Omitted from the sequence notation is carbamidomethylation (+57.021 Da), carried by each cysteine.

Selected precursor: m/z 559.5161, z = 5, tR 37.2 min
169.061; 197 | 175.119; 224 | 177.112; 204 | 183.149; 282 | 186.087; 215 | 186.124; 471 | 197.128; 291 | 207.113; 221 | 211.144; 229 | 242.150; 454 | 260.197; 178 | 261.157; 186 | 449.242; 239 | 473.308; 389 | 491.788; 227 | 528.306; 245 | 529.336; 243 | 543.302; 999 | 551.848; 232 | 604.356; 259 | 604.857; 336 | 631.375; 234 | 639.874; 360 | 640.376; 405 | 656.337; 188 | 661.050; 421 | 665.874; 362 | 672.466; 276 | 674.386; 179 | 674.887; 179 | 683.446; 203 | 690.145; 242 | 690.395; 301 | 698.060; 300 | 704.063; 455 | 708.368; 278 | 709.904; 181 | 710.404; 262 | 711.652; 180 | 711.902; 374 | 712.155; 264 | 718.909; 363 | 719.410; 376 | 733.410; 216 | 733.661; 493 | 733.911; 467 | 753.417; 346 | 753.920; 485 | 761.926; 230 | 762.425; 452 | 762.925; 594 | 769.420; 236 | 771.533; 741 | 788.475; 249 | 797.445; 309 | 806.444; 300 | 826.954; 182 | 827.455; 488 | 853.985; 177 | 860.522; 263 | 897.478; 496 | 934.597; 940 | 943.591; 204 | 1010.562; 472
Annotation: y2 at 261.157 | y5 at 631.375 | y8 at 943.591 | y10++ at 604.356 | y11++ at 639.874 | y12++ at 690.395 | y13++ at 718.909 | y14++ at 762.425 | b2 at 242.150 | b8 at 897.478 | b8++ at 449.242 | b9 at 1010.562 | y13-H2O++ at 709.904 | y14-H2O++ at 753.417 | y15-H2O++ at 826.954 | y10++ M+1 at 604.857 | y11++ M+1 at 640.376 | y13-H2O++ M+1 at 710.404 | y13++ M+1 at 719.410 | y14-H2O++ M+1 at 753.920 | y14++ M+1 at 762.925
Best match: IQLKNENGIIFSGTATYALKKELNK
Certainty: 90%
Error: +0.2 ppm; Matched intensity: 34%; Bonds covered: 11 of 24; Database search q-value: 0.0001; Protein: Apolipophorins (apolpp, Q9V496); Species: Drosophila melanogaster; Neutral mass: 2792.544 Da; Order not shown by the fragments: I1-Q2, L3-G8, I10-F11, T16-Y17, A18-K20, K21-L23, N24-K25

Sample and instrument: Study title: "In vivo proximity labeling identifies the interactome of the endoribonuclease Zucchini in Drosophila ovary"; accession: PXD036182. In terms of species, the sample is from Drosophila melanogaster. Sample conditions: material: ovary; genotype: transgenic Zucchini-TurboID; treatment: bait: Zucchini-TurboID; extract: streptavidin-enriched biotinylated peptides. The digestion used trypsin. Recorded with HCD fragmentation (instrument: Orbitrap Eclipse).